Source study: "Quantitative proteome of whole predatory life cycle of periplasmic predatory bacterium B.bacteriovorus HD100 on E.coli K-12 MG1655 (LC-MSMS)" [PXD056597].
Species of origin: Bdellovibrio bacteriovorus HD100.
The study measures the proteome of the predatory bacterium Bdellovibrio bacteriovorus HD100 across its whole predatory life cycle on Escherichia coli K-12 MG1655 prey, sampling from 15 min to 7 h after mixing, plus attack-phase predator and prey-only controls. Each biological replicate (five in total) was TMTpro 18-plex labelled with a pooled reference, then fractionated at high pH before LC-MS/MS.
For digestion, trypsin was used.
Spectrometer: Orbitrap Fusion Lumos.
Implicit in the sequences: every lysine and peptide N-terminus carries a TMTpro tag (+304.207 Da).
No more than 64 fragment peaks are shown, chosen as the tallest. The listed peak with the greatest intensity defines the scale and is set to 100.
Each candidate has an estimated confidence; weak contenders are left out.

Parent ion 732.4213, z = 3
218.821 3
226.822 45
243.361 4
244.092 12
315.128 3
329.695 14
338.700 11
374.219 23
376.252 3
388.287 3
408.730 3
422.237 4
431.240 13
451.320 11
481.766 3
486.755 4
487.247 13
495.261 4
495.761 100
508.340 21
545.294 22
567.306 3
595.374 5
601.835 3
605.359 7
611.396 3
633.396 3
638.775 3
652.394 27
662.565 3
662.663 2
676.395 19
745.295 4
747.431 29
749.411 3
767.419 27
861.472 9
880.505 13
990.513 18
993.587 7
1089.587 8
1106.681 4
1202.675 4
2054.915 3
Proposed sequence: AAGTAANEVLLLDGSGK - 0.99
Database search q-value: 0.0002
Protein match: Peptidase S74 domain-containing protein (Bd2088, Q6MLC4)
Taxon: Bdellovibrio bacteriovorus
Neutral mass: 2194.242 Da
Order taken from the database: A2-T4
Assignments:
| m/z | ion |
|---|---|
| 244.092 | int(NE) |
| 315.128 | int(ANE) |
| 376.252 | b(1) |
| 451.320 | y(1) |
| 508.340 | y(2) |
| 595.374 | y(3) |
| 605.359 | b(4) |
| 652.394 | y(4) |
| 676.395 | b(5) |
| 747.431 | b(6) |
| 749.411 | y(5)-H2O |
| 767.419 | y(5) |
| 861.472 | b(7) |
| 880.505 | y(6) |
| 990.513 | b(8) |
| 993.587 | y(7) |
| 1089.587 | b(9) |
| 1106.681 | y(8) |
| 1202.675 | b(10) |